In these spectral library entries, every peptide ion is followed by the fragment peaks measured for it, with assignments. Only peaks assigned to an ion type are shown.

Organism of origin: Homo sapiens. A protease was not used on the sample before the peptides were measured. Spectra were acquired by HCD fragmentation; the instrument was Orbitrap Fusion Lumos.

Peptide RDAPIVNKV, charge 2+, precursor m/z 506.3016
652.378 [100.00] b6
766.421 [76.30] b7
553.309 [73.76] b5
497.788 [63.03] parent-17^2+
624.383 [32.31] a6
246.181 [24.48] y2
243.145 [22.16] int(NK)
525.314 [14.82] a5
360.224 [13.60] y3
497.297 [12.65] parent-18^2+
738.427 [9.92] a7
439.249 [8.64] b8-17^2+
343.172 [7.49] b3
183.149 [6.66] int(PI-28)
343.198 [6.01] y3-17
440.224 [4.89] b4
211.144 [4.64] int(PI)
229.155 [4.50] y2-17
438.756 [4.48] b8-18^2+
749.396 [4.45] b7-17
894.516 [4.39] b8
272.135 [3.62] b2
342.215 [3.26] y3-18
459.294 [3.18] y4
214.119 [3.11] int(VN)
877.490 [3.10] b8-17
Probability: 99%